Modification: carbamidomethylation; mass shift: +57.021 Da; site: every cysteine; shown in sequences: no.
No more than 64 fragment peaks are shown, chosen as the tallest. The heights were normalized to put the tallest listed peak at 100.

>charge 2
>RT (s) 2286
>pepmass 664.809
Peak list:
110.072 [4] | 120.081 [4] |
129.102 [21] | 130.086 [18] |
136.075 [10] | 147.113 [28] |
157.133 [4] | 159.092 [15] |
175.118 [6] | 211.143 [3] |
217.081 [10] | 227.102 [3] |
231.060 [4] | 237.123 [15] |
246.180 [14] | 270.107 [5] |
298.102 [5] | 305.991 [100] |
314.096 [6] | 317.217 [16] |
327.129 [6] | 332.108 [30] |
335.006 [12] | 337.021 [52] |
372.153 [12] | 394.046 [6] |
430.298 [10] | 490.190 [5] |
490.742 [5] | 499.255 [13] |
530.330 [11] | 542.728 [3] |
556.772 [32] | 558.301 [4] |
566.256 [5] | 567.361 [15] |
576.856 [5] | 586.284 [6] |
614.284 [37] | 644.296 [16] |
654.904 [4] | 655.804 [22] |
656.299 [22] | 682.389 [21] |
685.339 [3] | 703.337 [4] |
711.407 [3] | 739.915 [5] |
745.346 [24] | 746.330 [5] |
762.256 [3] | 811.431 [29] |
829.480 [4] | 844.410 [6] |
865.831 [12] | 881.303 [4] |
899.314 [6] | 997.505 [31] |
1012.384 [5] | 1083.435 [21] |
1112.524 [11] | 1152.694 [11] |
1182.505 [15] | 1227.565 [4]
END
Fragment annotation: 147.113: y1 +K, 246.180: y2 +V, 317.217: y3 +A, 430.298: y4 +L, 567.361: y5 +H, 682.389: y6 +D, 811.431: y7 +E, 997.505: y8 +W, 499.255: y8 2+, 1112.524: y9 +D, 556.772: y9 2+, 1227.565: y10 +N[Deamidated], 614.284: y10 2+, 217.081: b2 +TN[Deamidated], 332.108: b3 +D, 762.256: b6 +WED, 899.314: b7 +H, 1083.435: b9 +LA, 1182.505: b10 +V, 129.102: y1-H2O, 130.086: y1-NH3, 490.742: y8-NH3 2+, 314.096: b3-H2O, 881.303: b7-H2O, 655.804: precursor-H2O 2+, 656.299: precursor-NH3 2+, 231.060: internal N[Deamidated]D, 110.072: immonium H, 159.092: immonium W
Proposed peptides:
1. TN[Deamidated]DWEDHLAVK: high
Modifications: deamidation on N2 | Calculated monoisotopic mass: 1327.6044 Da | Neutral mass: 1327.603 Da | Order taken from the database: none

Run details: Sampled organism(s): Homo sapiens. Tandem mass spectra were obtained by HCD.